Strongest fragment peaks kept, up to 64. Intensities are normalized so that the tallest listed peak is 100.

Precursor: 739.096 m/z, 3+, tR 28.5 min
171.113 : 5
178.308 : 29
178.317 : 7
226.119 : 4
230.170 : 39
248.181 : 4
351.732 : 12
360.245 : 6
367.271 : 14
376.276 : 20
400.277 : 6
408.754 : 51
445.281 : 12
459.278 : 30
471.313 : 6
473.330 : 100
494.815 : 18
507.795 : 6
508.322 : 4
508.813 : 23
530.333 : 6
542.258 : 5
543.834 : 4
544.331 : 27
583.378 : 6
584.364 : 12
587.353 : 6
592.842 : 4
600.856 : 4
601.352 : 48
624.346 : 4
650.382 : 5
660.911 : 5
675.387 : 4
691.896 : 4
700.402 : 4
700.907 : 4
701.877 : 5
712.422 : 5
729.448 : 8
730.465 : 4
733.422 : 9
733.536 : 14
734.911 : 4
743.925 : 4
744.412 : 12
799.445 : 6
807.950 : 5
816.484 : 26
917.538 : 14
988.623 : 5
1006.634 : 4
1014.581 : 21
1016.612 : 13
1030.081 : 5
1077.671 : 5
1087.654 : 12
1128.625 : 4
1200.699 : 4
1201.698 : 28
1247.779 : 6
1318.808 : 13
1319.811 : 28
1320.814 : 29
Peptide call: (tmt)-K(tmt)N(deam)NTVANPTSQQPK(tmt) (leaning); else (tmt)-K(tmt)NN(deam)TVANPTSQQPK(tmt) (doubtful)
The peaks do not settle the modification site.
Annotation (best match): {"y1": 376.276, "y2": 473.330, "y4": 729.448, "y7": 1014.581, "y7^2": 507.795, "y8": 1128.625, "b2^2": 351.732, "b3^2": 408.754, "b4^2": 459.278, "b5": 1016.612, "b5^2": 508.813, "b6": 1087.654, "b6^2": 544.331, "b7": 1201.698, "b7^2": 601.352, "b9^2": 700.402, "b10^2": 743.925, "b11^2": 807.950, "y3-H2O": 583.378, "y3-NH3": 584.364, "y4-NH3": 712.422, "b7-NH3^2": 592.842, "b9-NH3^2": 691.896, "b10-H2O^2": 734.911, "a5": 988.623, "precursor-NH3^3": 733.422, "internal VA": 171.113, "internal QP": 226.119, "internal PTSQQ": 542.258, "tag ion": 230.170, "b9^2 isotope": 700.907}

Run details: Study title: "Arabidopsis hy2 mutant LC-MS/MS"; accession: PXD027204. Taxon: Arabidopsis thaliana. Experimental condition: strain: Col-4; material: seedlings; genotype: wild type; medium: half-strength Murashige and Skoog, 1% sucrose, agar; fraction: 5. Cleavage enzyme: trypsin. Acquisition details: instrument Orbitrap Fusion Lumos, fragmentation HCD.